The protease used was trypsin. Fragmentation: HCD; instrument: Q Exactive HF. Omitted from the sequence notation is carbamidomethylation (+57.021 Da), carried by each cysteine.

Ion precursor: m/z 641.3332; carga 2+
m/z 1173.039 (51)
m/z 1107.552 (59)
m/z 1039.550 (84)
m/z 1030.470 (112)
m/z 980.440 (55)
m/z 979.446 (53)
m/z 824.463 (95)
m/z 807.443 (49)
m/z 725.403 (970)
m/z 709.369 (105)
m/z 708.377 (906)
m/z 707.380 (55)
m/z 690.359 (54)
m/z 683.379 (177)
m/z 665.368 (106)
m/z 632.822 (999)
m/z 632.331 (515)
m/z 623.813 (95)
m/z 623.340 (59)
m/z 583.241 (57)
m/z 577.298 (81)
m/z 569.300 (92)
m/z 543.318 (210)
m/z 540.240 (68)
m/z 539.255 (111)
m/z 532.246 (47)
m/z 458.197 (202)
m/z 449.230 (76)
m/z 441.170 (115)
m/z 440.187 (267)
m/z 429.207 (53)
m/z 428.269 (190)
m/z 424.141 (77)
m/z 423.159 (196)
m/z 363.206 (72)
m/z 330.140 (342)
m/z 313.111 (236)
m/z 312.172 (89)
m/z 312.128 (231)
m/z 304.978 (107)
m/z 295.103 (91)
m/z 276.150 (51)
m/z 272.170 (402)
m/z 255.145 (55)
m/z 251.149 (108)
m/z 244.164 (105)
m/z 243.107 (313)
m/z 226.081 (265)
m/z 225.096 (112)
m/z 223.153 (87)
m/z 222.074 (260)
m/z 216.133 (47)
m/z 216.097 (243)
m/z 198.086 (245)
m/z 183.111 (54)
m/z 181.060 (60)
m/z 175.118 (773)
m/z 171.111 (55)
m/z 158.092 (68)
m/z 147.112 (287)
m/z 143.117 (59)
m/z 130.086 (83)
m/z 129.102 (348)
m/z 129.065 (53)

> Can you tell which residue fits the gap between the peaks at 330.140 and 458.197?
Gap of 128.057 observed, consistent with residue mass 128.059 for glutamine (Q).

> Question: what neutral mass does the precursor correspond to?
It comes to 1280.652 Da, via (m/z − 1.00728) × 2.

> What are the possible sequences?
QNSQVPAERPR
Confidence: 99%

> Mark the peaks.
{"y1-NH3": 158.092, "y1": 175.118, "internal SQ-H2O": 198.086, "internal SQ": 216.097, "b2-H2O": 225.096, "b2-NH3": 226.081, "b2": 243.107, "y2-NH3": 255.145, "y2": 272.170, "b3-H2O": 312.128, "b3-NH3": 313.111, "b3": 330.140, "y6²⁺": 363.206, "y3": 428.269, "internal NSQV": 429.207, "b4-H2O": 440.187, "b4-NH3": 441.170, "b4": 458.197, "b5-H2O": 539.255, "b5-NH3": 540.240, "y10²⁺": 577.298, "prec-H2O²⁺": 632.331, "prec-NH3²⁺": 632.822, "y6-H2O": 707.380, "y6-NH3": 708.377, "y6": 725.403, "y7-NH3": 807.443, "y7": 824.463, "y9": 1039.550, "b10": 1107.552}

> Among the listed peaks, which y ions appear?
y1, y2, y3, y6, y7, y9 and y10.

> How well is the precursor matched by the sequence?
Theoretical m/z = 641.3365, thus error = -5.2 ppm.